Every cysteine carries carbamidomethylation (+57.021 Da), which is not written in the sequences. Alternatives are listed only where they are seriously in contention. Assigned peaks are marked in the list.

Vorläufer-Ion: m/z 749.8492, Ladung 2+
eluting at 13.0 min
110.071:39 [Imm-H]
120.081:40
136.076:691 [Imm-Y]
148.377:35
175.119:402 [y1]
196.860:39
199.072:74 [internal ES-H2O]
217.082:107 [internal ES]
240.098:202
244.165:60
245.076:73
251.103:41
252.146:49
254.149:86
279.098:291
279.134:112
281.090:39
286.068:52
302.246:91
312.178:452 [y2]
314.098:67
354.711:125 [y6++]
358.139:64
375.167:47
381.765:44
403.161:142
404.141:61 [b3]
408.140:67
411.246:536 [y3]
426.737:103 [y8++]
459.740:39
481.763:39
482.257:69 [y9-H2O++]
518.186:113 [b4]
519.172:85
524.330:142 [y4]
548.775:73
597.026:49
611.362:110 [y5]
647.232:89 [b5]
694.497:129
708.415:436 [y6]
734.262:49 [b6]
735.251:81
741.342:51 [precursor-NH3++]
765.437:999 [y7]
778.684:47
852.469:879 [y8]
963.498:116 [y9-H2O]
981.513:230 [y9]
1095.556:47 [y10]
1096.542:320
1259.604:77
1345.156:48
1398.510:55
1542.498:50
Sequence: [Gln->pyro-Glu]-QEYNESGPSIVHR
Probability correct: 0.99
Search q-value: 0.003
Measured neutral mass: 1497.684 Da
Stretches of unproven order: Q1-Y3

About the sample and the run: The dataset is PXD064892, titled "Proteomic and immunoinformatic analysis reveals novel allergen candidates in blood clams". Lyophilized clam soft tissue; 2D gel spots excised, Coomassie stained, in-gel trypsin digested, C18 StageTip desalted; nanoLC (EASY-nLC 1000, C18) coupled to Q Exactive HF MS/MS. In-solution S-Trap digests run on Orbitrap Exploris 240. The peptides result from digestion with trypsin. Instrument for these spectra: Orbitrap Exploris 240.